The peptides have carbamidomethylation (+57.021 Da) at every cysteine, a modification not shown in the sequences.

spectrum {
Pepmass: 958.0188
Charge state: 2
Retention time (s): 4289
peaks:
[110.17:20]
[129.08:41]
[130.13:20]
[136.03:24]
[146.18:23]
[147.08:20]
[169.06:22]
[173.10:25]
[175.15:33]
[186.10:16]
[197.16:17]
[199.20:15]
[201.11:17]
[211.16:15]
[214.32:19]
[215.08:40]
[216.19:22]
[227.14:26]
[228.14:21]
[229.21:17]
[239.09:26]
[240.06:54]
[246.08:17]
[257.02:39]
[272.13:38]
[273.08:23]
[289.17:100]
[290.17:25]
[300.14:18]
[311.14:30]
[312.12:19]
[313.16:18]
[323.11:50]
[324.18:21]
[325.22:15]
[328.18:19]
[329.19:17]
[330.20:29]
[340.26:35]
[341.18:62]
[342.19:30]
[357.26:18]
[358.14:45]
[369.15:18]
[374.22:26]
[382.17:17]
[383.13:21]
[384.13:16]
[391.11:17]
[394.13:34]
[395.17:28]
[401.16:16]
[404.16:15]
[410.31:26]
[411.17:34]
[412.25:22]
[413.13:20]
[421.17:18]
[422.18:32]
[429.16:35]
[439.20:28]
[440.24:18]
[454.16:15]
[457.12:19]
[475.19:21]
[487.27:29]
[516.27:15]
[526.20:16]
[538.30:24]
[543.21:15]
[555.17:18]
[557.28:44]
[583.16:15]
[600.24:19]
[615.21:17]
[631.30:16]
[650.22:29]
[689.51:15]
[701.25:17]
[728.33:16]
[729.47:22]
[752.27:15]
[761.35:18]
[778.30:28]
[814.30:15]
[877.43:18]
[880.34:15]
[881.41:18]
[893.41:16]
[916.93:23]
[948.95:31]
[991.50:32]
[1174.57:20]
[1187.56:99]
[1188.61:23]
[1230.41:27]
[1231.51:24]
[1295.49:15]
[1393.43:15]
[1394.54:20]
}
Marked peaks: y10+ = 1187.56 | y1-H2O+ = 129.08 | b2+ = 215.08 | b4+ = 429.16 | b4-H2O+ = 411.17 | y8+ = 991.50 | precursor-H2O++ = 948.95 | y5+ = 650.22 | y4+ = 487.27 | y6+ = 778.30 | y3+ = 374.22 | imm. Y = 136.03 | y10+ 13C = 1188.61 | y1+ = 147.08 | b6+ = 600.24 | b3+ = 328.18 | y7+ = 877.43 | a3+ = 300.14 | y6-NH3+ = 761.35 | b5-NH3+ = 526.20 | b7+ = 728.33 | a4+ = 401.16 | b6-NH3+ = 583.16 | b5+ = 543.21
Candidate sequences:
#1 VDITNGQPVNVQYLNIK, 0.99
Modified residues: none
Molecular formula: C85H139N23O27
Calculated mass: 1914.0211 Da
Error: +1.0 ppm
Share of listed intensity explained: 26%
Backbone bonds with an ion: 13 of 16
From protein: Tail assembly-like protein (SPN3US_0157, G5DEQ0)
Organism: Salmonella phage
Measured neutral mass: 1914.023 Da
Residues whose order the peaks leave open: V1-D2, P8-V9, N15-I16

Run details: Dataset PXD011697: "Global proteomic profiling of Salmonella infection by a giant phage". Origin (species): Salmonella phage SPN3US. The sample: material: cells; medium: M9CA medium with glucose. Protease used: trypsin. Instrument for these spectra: Orbitrap Fusion Lumos. Fragment tolerance: 0.5 m/z.